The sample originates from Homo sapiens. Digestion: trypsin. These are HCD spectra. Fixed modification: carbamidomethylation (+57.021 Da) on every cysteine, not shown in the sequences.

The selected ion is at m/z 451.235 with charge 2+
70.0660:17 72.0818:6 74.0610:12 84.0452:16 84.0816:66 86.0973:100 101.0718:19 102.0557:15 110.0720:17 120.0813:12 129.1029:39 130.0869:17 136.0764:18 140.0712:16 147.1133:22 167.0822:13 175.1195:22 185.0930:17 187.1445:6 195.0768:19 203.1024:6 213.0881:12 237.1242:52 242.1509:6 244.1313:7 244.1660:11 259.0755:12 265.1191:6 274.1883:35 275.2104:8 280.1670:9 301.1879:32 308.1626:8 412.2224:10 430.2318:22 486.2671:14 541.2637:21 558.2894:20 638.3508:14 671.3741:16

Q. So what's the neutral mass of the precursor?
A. It is 900.455 Da, since (m/z − 1.00728) × 2 gives that value.

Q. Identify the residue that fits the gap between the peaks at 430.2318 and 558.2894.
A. The difference is 128.0576, which corresponds to glutamine (Q), residue mass 128.0586.

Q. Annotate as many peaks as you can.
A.
147.1133 → y1 +K
244.1660 → y2 +P
301.1879 → y3 +G
430.2318 → y4 +E
558.2894 → y5 +Q
671.3741 → y6 +L
129.1029 → y1-H2O
130.0869 → y1-NH3
412.2224 → y4-H2O
541.2637 → y5-NH3
213.0881 → b2-H2O
102.0557 → a1
203.1024 → a2
242.1509 → internal LQ
70.0660 → P immonium
74.0610 → T immonium
84.0452 → E-H2O immonium
84.0816 → K-NH3 immonium
86.0973 → L/I immonium
101.0718 → Q immonium

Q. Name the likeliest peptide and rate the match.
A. ETLQEGPK
Reliability: firm, 99%

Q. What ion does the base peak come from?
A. m/z 86.0973 = L/I immonium; the immonium ion of leucine or isoleucine.